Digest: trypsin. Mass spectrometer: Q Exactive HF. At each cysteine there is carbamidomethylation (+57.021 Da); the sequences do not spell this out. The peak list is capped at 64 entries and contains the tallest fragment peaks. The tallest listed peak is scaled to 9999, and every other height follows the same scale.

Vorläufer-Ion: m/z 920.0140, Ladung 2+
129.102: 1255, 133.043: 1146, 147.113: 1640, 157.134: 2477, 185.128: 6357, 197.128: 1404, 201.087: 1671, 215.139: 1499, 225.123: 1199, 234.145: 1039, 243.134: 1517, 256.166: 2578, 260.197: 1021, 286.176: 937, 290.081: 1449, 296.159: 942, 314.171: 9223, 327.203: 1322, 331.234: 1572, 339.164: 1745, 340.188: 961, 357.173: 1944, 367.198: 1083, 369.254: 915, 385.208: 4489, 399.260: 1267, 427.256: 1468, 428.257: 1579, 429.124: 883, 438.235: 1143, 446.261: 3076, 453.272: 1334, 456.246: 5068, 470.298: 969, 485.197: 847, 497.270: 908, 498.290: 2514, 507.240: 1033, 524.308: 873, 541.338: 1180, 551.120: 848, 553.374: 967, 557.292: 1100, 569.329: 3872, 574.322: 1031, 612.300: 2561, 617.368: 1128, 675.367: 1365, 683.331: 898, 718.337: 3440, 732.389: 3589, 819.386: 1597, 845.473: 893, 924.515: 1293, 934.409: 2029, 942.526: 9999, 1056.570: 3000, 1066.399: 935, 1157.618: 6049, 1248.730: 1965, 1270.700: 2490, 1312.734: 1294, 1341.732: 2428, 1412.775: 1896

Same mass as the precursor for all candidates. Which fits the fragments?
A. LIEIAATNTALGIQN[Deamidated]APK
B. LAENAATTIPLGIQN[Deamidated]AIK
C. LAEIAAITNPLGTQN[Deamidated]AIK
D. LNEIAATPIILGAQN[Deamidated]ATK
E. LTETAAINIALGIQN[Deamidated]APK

The answer is LAEIAAITNPLGTQN[Deamidated]AIK, option C. How many b and y ions match? 1 for A, 7 for B, 19 for C, 2 for D and 2 for E.

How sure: near certain
Fragment assignments: y1-H2O (129.102); y1 (147.113); a2 (157.134); b2 (185.128); int(IT-H2O) (197.128); int(AE) (201.087); int(IT) (215.139); int(EI-H2O) (225.123); int(EI) (243.134); int(IAA) (256.166); y2 (260.197); a3 (286.176); b3-H2O (296.159); b3 (314.171); y3 (331.234); int(AEIA) (385.208); a4 (399.260); b4 (427.256); y4 (446.261); a5 (470.298); int(PLGTQ) (497.270); b5 (498.290); a6 (541.338); y5-NH3 (557.292); b6 (569.329); y5 (574.322); int(PLGTQN[Deamidated]) (612.300); y6 (675.367); y7 (732.389); y8 (845.473); y9-H2O (924.515); y9 (942.526); y10 (1056.570); y11 (1157.618); y12 (1270.700); y13 (1341.732); y14 (1412.775)